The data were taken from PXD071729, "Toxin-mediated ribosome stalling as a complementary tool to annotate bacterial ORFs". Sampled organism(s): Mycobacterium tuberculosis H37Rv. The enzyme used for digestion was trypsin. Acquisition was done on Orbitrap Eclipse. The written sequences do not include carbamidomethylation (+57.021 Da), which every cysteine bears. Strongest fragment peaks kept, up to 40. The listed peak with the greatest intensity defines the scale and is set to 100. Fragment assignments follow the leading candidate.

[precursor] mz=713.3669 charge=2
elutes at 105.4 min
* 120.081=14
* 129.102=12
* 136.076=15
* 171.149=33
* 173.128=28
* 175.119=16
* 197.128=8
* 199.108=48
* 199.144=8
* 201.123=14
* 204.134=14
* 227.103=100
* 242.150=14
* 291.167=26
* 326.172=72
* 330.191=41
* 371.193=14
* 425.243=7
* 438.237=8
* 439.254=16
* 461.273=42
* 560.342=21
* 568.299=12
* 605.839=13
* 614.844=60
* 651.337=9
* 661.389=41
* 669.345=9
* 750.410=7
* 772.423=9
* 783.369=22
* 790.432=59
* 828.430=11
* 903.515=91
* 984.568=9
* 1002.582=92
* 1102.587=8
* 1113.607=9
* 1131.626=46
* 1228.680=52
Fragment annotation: -
Potential peptides: no confident match
Observed mass: 1424.719 Da